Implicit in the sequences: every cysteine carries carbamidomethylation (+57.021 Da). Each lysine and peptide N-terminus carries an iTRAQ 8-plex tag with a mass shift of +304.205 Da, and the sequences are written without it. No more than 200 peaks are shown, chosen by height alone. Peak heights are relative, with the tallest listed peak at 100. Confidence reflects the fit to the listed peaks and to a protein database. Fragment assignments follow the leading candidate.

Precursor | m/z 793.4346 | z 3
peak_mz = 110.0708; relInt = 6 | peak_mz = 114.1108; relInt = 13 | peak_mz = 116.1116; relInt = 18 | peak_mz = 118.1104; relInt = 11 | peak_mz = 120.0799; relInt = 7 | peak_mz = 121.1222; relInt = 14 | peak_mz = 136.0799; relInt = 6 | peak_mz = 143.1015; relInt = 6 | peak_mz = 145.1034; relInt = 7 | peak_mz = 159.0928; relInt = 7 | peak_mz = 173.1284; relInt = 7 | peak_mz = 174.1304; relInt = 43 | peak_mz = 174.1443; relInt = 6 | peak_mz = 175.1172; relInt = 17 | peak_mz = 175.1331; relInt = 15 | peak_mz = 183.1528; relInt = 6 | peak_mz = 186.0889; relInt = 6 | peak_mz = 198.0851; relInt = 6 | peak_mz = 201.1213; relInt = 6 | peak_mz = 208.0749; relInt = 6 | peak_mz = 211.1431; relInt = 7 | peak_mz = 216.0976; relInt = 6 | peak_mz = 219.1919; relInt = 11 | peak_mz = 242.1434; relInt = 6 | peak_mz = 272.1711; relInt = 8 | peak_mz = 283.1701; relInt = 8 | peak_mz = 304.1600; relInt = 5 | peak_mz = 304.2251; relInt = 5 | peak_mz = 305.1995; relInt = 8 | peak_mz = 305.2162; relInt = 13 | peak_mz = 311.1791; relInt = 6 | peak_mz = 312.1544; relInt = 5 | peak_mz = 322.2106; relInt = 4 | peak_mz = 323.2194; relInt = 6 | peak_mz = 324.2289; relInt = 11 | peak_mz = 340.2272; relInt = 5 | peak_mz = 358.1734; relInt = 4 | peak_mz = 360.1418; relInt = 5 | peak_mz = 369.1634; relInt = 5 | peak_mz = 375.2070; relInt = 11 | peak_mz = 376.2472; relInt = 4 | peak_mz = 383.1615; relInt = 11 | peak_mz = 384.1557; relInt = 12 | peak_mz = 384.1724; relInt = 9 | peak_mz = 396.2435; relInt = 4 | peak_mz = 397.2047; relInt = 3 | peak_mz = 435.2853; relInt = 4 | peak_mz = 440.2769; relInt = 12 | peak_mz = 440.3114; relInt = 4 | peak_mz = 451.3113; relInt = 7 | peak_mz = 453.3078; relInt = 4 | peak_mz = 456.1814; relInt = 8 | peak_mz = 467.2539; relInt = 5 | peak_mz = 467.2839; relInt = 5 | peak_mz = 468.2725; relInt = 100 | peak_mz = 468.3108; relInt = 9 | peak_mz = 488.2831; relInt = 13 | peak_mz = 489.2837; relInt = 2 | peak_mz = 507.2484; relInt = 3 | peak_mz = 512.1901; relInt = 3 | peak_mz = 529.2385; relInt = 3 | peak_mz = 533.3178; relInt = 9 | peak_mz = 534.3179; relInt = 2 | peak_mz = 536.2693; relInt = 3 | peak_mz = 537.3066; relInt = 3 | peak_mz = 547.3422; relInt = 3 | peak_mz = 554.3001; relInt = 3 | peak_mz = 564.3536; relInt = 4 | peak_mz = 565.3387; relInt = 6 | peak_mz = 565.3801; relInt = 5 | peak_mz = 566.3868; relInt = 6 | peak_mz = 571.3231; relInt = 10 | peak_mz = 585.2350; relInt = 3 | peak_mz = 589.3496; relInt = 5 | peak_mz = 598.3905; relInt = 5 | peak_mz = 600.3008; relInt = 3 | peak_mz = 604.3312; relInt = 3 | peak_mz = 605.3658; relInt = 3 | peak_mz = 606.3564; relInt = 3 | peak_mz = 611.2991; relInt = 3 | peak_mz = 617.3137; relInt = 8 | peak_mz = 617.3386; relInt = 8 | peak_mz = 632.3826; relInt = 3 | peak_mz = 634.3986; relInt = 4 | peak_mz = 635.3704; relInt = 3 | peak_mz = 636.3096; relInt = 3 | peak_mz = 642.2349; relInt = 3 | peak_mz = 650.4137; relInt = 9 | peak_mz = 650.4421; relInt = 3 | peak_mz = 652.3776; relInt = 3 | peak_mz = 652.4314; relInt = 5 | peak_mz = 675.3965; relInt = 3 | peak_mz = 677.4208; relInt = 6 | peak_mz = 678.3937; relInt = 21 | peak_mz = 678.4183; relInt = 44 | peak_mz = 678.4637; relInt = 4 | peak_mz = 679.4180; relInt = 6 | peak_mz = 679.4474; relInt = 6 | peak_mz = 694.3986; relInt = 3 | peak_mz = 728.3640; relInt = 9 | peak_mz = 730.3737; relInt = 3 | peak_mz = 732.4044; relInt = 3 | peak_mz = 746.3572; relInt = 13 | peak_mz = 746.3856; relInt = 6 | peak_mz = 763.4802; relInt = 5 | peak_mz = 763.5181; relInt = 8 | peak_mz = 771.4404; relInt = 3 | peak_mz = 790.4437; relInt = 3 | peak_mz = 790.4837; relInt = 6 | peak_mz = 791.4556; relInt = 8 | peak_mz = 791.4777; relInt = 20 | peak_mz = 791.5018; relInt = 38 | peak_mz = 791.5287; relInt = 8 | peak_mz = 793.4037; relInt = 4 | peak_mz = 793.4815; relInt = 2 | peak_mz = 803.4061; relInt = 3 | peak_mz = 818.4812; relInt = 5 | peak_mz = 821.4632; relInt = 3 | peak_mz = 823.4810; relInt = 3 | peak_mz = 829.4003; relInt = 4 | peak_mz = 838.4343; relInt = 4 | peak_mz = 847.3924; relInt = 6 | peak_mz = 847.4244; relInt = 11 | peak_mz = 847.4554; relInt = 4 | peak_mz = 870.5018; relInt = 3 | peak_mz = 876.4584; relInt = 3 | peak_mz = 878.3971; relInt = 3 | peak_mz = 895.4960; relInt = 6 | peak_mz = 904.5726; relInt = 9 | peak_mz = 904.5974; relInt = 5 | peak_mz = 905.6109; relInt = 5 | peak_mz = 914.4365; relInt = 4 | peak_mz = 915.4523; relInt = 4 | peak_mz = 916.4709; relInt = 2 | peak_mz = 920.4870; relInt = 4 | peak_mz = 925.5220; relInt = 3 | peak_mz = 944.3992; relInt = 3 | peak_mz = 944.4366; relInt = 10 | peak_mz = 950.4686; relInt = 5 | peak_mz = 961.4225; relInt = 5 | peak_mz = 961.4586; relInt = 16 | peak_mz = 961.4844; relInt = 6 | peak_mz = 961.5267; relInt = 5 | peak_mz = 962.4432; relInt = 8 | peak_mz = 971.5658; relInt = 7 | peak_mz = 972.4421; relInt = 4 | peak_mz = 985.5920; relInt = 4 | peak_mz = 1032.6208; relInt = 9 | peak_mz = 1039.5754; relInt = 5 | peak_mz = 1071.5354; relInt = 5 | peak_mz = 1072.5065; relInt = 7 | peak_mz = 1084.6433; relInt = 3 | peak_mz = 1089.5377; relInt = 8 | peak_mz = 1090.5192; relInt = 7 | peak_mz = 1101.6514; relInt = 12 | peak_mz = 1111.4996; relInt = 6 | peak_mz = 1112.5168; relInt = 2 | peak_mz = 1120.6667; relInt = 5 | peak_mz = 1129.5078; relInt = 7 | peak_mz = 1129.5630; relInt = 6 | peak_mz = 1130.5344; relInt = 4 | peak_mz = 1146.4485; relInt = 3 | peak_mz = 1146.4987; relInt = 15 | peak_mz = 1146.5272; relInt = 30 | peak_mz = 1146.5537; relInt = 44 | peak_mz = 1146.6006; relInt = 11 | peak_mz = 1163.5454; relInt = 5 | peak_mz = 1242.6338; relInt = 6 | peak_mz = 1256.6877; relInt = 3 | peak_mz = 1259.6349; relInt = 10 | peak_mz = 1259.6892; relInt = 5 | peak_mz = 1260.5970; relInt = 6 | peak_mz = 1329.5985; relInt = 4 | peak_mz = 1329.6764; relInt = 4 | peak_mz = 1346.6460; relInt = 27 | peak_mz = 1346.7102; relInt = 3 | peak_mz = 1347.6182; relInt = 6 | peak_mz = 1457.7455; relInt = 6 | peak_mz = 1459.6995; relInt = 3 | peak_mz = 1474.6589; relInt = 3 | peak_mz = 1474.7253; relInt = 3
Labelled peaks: y(1) +R (175.1172) | y(2) +E (304.1600) | y(4) +LA (488.2831) | y(5) +E (617.3137) | y(6) +E (746.3572) | y(7) +T (847.4244) | y(8) +N (961.4586) | y(9) +Q (1089.5377) | y(10) +G (1146.5272) | y(11) +I (1259.6349) | y(12) +S (1346.6460) | y(13) +Q (1474.7253) | b(1) +Y (468.2725) | b(2) +P (565.3387) | b(3) +L (678.4183) | b(4) +L (791.5018) | b(5) +L (904.5726) | b(6) +Q (1032.6208) | y(3)-NH3 (358.1734) | y(5)-NH3 (600.3008) | y(6)-H2O (728.3640) | y(7)-H2O (829.4003) | y(8)-NH3 (944.4366) | y(9)-NH3 (1072.5065) | y(10)-NH3 (1129.5078) | y(12)-NH3 (1329.5985) | b(7)-H2O (1101.6514) | a(1) (440.2769) | a(3) (650.4137) | int SI-CO (173.1284) | int QS-H2O (198.0851) | int SI (201.1213) | int PL (211.1431) | int QS (216.0976) | int PLL (324.2289) | tag reporter (114.1108) | tag reporter (116.1116) | tag reporter (118.1104) | tag reporter (121.1222) | y(4) isotope (489.2837) | b(3) isotope (679.4180)
Candidate peptides:
1. YPLLLQSIGQNTEELAER, firm, 99%
PTMs: only the fixed ones | Calculated mass: 2377.2796 Da | Error: +1.0 ppm | Cleavages seen: 16 of 17 | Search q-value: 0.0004 | Protein match: Rho guanine nucleotide exchange factor 1 (ARHGEF1, A0ABI7ZHQ3)

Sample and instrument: This one is from Felis catus. Sample conditions: time: 7 days post-infection. Enzymatic digestion was performed using trypsin. Note that the instrument was TripleTOF 5600.